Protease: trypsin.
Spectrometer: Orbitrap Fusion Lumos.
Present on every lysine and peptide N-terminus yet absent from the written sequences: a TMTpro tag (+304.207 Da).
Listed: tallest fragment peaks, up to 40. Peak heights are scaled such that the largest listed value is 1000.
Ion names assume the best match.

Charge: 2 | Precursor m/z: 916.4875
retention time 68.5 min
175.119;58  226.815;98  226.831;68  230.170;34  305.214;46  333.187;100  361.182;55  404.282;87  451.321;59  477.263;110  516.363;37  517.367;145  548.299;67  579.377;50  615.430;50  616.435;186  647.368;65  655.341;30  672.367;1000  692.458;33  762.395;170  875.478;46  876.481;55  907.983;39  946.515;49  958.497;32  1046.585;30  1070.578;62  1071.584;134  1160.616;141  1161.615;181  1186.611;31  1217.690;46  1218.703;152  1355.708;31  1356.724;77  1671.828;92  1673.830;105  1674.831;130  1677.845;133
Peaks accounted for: 175.119 y1, 333.187 y3, 672.367 y6, 1070.578 y10, 1355.708 y13, 477.263 b2, 548.299 b3, 647.368 b4, 762.395 b5, 875.478 b6, 946.515 b7, 1160.616 b9, 655.341 y6-NH3, 907.983 precursor-NH3^2, 305.214 intact tag, 1161.615 b9+i
Sequence: GDAVDIAVDPIEGTR
Assignment confidence: 0.99
Could also be: none
Mods: only the fixed ones | Formula: C72[13C]7H131N19[15N]2O28 | Monoisotopic mass: 1830.9648 Da | Precursor mass error: -2.4 ppm | Matched intensity: 53% | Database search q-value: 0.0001 | Residues whose order the peaks leave open: G1-D2, V8-D9, P10-E12, G13-T14